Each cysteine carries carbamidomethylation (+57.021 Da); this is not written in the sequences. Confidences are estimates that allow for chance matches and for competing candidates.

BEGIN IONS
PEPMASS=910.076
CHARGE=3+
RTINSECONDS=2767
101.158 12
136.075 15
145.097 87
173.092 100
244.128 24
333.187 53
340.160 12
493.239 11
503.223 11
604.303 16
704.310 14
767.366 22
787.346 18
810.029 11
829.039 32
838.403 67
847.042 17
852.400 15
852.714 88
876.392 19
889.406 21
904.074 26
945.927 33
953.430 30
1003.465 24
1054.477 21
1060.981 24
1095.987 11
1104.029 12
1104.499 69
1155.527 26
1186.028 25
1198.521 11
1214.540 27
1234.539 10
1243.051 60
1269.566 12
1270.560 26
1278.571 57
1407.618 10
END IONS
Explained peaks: 136.075 is imm Y; 145.097 is a2; 173.092 is b2; 244.128 is b3; 333.187 is y3; 340.160 is b5-H2O; 503.223 is b6-H2O; 604.303 is y6; 704.310 is y13++; 767.366 is y7; 787.346 is b15++; 829.039 is y23+++; 838.403 is y8; 852.714 is y24+++; 876.392 is y25+++; 889.406 is y16++; 904.074 is precursor-H2O+++; 953.430 is y9; 1003.465 is y18++; 1054.477 is y10; 1060.981 is y19++; 1095.987 is y20-NH3++; 1104.499 is y20++; 1155.527 is y11; 1186.028 is y21++; 1198.521 is b23++; 1214.540 is y22++; 1234.539 is y23-NH3++; 1243.051 is y23++; 1269.566 is y24-H2O++; 1270.560 is y12; 1278.571 is y24++; 1407.618 is y13
What it could be: {"TAAGGYSDDINKQHDTTN[Deamidated]AYGVDTGR": "high, 99%"}
Modified residues: deamidation on N18 | Calculated monoisotopic mass: 2727.2008 Da | Neutral mass: 2727.206 Da | Order not shown by the fragments: D9-I10, N11-Q13, G21-D23, T24-R26

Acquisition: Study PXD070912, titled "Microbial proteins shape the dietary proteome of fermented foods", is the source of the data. Sample conditions: material: tempeh; extract: SDS lysate, S-Trap tryptic peptides. Cleavage enzyme: trypsin. MS2 spectra: HCD, acquired on Orbitrap Exploris 480.